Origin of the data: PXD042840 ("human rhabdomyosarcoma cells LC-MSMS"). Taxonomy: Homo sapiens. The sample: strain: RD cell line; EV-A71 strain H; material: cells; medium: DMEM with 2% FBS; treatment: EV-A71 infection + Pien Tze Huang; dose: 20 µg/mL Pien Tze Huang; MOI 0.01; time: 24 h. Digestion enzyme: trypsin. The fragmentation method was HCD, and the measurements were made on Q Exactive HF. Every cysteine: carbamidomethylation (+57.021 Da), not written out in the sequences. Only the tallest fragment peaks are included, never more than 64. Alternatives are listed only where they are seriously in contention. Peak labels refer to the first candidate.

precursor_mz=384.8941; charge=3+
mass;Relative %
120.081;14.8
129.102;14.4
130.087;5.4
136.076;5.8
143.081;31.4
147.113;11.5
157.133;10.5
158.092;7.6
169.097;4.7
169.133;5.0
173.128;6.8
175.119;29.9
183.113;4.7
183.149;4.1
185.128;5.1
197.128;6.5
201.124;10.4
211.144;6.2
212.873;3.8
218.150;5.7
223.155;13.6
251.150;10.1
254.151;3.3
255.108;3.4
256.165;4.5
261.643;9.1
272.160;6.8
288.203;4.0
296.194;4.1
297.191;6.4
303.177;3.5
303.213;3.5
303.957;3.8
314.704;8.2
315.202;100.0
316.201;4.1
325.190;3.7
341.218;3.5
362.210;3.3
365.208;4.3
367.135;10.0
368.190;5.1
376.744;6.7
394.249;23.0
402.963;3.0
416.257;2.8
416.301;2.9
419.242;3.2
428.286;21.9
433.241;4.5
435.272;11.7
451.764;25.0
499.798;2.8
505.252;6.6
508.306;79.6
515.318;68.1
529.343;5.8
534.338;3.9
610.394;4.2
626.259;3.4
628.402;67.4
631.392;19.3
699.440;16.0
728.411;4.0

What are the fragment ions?
ion	m/z
y1	175.119
y2	288.203
y3	435.272
y4	534.338
y5	631.392
y5(2+)	316.201
y6(2+)	394.249
y7(2+)	451.764
y8(2+)	508.306
b2	251.150
b4(2+)	261.643
b7(2+)	433.241
y1-NH3	158.092
y8-NH3(2+)	499.798
b4-NH3	505.252
a2	223.155
F immonium	120.081

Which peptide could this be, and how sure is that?
HLDRPVFLR [0.99]
Probable second peptide in the scan: AALSLPAK (2+, m/z 385.74): b2 143.081, y1 147.113, y2 218.150, b3 256.165, y3 315.202, y4 428.286, y5 515.318, y6 628.402, y7 699.440